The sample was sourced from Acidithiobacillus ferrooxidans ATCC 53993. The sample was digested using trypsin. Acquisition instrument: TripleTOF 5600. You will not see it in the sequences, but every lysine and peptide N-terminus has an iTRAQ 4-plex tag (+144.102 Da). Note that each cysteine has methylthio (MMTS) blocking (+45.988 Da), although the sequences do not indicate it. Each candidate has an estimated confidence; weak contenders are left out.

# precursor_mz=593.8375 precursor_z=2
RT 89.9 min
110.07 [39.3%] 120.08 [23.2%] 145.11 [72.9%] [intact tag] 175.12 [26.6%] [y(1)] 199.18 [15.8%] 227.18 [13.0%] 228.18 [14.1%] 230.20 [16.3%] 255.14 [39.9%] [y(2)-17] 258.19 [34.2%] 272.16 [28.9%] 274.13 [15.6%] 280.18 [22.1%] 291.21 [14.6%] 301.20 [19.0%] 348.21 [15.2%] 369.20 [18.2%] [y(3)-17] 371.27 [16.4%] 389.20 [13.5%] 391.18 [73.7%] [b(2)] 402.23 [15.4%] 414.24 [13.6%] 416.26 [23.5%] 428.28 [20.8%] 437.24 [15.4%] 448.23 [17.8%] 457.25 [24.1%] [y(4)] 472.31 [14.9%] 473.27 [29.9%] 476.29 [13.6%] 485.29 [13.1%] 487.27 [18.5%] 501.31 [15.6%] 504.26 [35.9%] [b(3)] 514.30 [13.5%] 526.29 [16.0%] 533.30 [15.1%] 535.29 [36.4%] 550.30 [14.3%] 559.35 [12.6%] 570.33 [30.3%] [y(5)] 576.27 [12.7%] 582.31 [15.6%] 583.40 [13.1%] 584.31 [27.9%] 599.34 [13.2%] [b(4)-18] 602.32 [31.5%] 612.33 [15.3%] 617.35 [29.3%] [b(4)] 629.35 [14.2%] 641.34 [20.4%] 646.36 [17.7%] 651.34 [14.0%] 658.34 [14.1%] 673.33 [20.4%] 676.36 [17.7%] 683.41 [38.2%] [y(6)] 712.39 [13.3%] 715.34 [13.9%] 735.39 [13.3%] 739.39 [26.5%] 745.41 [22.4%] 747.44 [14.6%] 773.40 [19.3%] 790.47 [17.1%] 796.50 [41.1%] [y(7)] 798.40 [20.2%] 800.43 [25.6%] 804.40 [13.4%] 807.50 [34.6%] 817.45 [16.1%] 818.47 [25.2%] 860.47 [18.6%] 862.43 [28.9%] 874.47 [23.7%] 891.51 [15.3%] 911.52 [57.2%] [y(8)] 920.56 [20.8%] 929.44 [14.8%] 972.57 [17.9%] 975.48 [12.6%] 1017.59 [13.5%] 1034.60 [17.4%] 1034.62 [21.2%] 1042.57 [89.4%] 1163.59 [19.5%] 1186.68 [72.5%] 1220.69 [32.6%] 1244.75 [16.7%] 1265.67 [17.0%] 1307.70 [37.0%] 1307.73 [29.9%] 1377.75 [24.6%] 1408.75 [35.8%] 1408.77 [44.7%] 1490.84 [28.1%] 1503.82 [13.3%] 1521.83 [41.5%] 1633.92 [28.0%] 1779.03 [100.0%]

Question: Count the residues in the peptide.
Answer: 9 residues in total.

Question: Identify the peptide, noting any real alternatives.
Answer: MDILLANPR (high, 99%)

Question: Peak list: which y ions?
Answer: y1, y4, y5, y6, y7 and y8.